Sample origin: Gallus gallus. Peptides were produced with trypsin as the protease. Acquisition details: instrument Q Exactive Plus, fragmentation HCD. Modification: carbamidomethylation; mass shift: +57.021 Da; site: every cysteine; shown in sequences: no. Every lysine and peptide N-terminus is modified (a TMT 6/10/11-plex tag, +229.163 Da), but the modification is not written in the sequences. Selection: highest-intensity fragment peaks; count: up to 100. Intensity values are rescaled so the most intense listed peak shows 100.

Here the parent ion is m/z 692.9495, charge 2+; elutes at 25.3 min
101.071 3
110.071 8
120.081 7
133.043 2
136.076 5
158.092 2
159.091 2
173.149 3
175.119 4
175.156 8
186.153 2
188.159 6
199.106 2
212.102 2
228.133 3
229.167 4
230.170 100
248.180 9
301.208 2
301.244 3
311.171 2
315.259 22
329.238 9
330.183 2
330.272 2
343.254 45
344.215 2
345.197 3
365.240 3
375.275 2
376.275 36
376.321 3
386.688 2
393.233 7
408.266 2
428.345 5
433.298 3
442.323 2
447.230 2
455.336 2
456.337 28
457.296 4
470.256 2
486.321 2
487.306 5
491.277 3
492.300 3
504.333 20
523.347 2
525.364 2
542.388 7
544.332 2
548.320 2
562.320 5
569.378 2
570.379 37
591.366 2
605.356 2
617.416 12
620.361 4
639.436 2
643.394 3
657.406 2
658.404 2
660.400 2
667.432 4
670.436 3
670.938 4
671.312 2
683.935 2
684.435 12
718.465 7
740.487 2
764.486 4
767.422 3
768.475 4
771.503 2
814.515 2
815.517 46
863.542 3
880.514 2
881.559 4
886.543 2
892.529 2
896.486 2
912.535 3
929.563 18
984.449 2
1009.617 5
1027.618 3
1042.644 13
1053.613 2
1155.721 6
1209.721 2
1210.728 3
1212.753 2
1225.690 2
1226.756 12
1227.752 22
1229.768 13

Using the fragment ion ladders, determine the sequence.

Precursor m/z 692.9495 at 2+ works out to 1383.884 Da neutral mass.

y series, C-terminal residue first, counted from water plus a proton (19.018):
y1 376.275: +357.257 = K(+229.16)
y2 504.333: +128.058 = Q
y3 617.416: +113.083 = L/I
y4 718.465: +101.049 = T
y5 815.517: +97.052 = P
y6 929.563: +114.046 = N
y7 1042.644: +113.081 = L/I
Beyond the last y ion, up to the whole peptide (MH+): 342.25 = L/I with the terminal +229.16

b-ion series, N-terminus onward, starting at 1.007 (a proton):
b1 343.254: +342.247 = L/I with the terminal +229.16
b2 456.337: +113.083 = L/I
b3 570.379: +114.042 = N
b4 667.432: +97.053 = P
b5 768.475: +101.043 = T
b6 881.559: +113.084 = L/I
b7 1009.617: +128.058 = Q
Delta (MH+ - H2O - last b): 357.26 = K(+229.16)

Matched to LLNPTLQK, 1383.886 Da calc. The mass differences alone cannot distinguish L from I.

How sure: secure
Peak annotations: 101.071 immonium Q, 199.106 internal PT, 212.102 internal NP, 228.133 internal LN, 230.170 tag ion, 315.259 a1, 343.254 b1, 376.275 y1, 408.266 y5^2, 428.345 a2, 456.337 b2, 486.321 y2-H2O, 487.306 y2-NH3, 504.333 y2, 542.388 a3, 570.379 b3, 617.416 y3, 639.436 a4, 667.432 b4, 684.435 prec-NH3^2, 718.465 y4, 740.487 a5, 768.475 b5, 815.517 y5, 881.559 b6, 912.535 y6-NH3, 929.563 y6, 1009.617 b7, 1042.644 y7